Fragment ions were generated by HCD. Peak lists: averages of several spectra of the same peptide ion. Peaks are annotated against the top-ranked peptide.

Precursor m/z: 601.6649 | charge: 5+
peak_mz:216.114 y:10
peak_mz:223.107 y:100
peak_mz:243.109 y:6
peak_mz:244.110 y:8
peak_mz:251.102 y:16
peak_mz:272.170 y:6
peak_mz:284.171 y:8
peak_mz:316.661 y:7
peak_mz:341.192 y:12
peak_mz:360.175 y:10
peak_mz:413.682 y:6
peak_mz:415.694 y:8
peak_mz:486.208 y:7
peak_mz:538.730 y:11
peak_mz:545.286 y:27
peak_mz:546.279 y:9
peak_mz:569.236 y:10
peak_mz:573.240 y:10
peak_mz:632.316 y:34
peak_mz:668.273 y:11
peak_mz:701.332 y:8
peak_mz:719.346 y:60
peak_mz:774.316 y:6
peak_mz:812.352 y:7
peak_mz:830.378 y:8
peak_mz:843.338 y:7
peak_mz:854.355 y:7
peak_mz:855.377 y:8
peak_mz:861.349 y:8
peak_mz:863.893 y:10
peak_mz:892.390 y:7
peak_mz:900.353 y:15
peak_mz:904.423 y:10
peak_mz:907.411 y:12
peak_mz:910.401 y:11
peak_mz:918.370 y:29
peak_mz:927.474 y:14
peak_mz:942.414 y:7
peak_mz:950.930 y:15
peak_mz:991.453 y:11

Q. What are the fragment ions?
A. 216.114: internal GW-28; 223.107: a2; 244.110: internal GW; 251.102: b2; 284.171: y2; 316.661: y6^2+; 341.192: y3; 360.175: y7^2+; 415.694: y8-17^2+; 486.208: internal YGQH; 545.286: y5; 573.240: b5; 632.316: y6; 701.332: y7-18; 719.346: y7; 774.316: b8; 830.378: y8-17; 843.338: b9-18; 855.377: y18-17^2+; 861.349: b9; 863.893: y18^2+; 900.353: b10-18; 904.423: y9; 907.411: y19^2+; 918.370: b10; 942.414: y20-17^2+; 950.930: y20^2+; 991.453: y10

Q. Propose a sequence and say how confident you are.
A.
* SYGQHGSGSGWSSSNGPHGSVSGQSSGFGHK [very strong, 99%]

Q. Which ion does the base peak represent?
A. That's a2 at m/z 223.107, in other words the first 2 residues (SY), charge 1+, minus CO.

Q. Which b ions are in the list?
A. b2, b5, b8, b9 and b10.